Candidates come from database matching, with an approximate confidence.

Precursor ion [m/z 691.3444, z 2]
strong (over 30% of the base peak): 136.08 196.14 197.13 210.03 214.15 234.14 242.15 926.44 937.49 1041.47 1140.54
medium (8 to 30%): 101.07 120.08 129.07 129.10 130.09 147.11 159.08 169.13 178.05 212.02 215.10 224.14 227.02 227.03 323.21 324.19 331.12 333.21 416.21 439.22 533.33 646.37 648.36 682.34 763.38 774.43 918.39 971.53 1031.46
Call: QIVDYDDSLVSK [high]
Mods: none
Formula: C60H96N14O23
Monoisotopic mass: 1380.6773 Da
Precursor error: -2.2 ppm
Bond coverage: 9 of 11
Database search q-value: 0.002
Specificity: one end was not made by the enzyme
Residues whose order the peaks leave open: Q1-I2, S8-L9
Annotation: 147.11 y1, 234.14 y2, 333.21 y3, 533.33 y5, 648.36 y6, 763.38 y7, 926.44 y8, 1041.47 y9, 1140.54 y10, 242.15 b2, 129.10 y1-18, 130.09 y1-17, 224.14 b2-18, 323.21 b3-18, 324.19 b3-17, 439.22 b4-17, 918.39 b8-18, 1031.46 b9-18, 101.07 a1, 214.15 a2, 682.34 parent-18^2, 215.10 internal VD, 136.08 imm Y

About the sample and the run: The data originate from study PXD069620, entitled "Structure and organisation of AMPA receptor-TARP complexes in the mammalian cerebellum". The material is from Sus scrofa domesticus. Conditions of this sample: material: cerebellar synaptosome AMPA receptor complexes; treatment: GluA4 nanobody (Nb74) pull-down. Peptides were generated by digestion with trypsin. Spectra were recorded on Q Exactive Plus using HCD fragmentation.